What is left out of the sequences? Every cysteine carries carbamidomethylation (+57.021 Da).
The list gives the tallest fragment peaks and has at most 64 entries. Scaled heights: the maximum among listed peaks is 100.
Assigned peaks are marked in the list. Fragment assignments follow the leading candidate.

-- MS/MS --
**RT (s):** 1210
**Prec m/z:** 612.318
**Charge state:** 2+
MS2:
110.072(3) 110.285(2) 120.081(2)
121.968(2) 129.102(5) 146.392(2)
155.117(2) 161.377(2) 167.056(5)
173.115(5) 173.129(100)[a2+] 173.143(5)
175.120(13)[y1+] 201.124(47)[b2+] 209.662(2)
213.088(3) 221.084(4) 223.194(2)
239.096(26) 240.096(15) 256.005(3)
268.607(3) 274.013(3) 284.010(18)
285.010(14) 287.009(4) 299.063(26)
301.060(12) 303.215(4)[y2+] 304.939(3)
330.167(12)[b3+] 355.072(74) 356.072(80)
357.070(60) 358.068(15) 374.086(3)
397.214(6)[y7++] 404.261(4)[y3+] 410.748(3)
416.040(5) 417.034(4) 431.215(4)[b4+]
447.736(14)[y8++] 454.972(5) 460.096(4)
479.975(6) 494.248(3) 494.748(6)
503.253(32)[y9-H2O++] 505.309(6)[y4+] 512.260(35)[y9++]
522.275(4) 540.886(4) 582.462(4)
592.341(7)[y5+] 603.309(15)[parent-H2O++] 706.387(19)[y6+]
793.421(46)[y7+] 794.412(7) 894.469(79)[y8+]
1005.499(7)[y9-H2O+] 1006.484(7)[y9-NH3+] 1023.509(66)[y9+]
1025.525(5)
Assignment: SLETSNSTTKR, confident
Mods: none
Formula: C48H86N16O21
Theoretical neutral mass: 1222.6153 Da
Backbone bonds with an ion: 9 of 10
Protein match: tRNA:m(4)X modification enzyme TRM13 homolog (TRMT13, Q9NUP7)
Position in protein: 379-389
Order not shown by the fragments: S1-L2

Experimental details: The specimen is from Homo sapiens. The peptide ions were fragmented by HCD.